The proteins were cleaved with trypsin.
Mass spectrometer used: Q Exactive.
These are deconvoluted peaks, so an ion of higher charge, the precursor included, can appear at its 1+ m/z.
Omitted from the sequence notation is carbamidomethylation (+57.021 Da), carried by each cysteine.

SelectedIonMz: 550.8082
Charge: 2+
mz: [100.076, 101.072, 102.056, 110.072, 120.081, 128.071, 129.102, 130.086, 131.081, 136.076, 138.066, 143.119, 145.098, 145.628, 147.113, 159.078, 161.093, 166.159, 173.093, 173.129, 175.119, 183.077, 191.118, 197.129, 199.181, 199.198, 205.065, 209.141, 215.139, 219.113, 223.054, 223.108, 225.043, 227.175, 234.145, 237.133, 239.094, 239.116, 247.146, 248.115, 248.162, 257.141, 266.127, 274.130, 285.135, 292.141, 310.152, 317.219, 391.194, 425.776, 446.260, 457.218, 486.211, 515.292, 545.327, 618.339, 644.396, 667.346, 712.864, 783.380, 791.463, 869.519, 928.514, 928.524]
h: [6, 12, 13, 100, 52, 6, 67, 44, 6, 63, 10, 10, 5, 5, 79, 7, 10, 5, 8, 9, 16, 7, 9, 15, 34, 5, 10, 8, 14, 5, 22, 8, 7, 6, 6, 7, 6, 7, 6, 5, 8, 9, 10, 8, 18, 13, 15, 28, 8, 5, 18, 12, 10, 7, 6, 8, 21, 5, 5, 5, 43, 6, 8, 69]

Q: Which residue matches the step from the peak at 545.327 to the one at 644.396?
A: The spacing comes out at 99.069. That corresponds to valine (V), residue mass 99.068.

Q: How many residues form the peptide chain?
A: 10 residues long.

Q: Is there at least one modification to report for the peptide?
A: No modification to report.

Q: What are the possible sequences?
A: ATHFVVEGLK
Estimated probability: 99%
Competing matches: none found

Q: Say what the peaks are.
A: imm. E 102.056, imm. H 110.072, imm. F 120.081, y1-H2O 129.102, y1-NH3 130.086, a2 145.098, y1 147.113, b2 173.093, internal TH 239.116, internal FV 247.146, internal HF-CO 257.141, internal HF 285.135, b3-H2O 292.141, b3 310.152, y3 317.219, y4 446.260, b4 457.218, y9++ 515.292, y5 545.327, y6 644.396, y7 791.463, y8 928.524

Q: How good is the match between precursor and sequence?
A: The m/z calculates to 550.8086, so the error is -0.7 ppm.

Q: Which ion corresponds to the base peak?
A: Peak at m/z 110.072, assigned imm. H: the immonium ion of histidine.